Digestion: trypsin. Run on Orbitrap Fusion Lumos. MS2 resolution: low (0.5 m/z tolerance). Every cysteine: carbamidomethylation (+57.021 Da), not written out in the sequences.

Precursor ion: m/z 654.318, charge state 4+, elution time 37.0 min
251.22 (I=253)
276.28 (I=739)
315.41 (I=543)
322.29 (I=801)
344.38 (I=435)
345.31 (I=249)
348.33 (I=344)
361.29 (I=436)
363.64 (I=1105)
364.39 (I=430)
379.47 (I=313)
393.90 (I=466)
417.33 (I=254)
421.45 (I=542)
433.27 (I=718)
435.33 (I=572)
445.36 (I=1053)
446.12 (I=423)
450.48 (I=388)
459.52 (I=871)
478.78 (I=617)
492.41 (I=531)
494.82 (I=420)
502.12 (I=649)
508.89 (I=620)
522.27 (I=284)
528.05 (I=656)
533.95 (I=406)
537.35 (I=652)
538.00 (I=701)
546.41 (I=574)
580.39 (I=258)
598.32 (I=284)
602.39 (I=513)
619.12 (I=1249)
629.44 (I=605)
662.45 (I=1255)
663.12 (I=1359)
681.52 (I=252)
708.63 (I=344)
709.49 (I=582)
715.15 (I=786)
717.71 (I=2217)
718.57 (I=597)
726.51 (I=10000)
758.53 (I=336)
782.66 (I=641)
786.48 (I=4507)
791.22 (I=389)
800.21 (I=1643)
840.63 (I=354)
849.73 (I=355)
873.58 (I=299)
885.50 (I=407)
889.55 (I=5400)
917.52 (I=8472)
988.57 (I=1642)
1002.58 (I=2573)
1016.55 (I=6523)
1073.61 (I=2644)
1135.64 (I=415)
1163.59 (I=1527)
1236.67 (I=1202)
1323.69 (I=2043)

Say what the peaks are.
361.29  y3+
363.64  y6++
393.90  b7++
445.36  y7++
459.52  b8++
492.41  y4+
508.89  b9++
537.35  y9++
602.39  b5+
619.12  y10++
629.44  y5+
662.45  y11++
709.49  y6-NH3+
726.51  y6+ or y12++
786.48  b7+
800.21  y13++
849.73  y14++
889.55  y7+
917.52  b8+
988.57  a9+
1002.58  y8+
1016.55  b9+
1073.61  y9+
1135.64  a10+
1163.59  b10+
1236.67  y10+
1323.69  y11+

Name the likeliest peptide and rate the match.
SQDRDIAMVFQSYALYPHMSVR
Match confidence: high, 99%

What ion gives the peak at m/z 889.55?
The ion observed at m/z 889.55 is y7+. It represents the last 7 residues (YPHMSVR), charge 1+.

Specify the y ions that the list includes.
y3, y4, y5, y6, y7, y8, y9, y10, y11, y13 and y14.

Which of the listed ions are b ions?
b5, b7, b8, b9 and b10.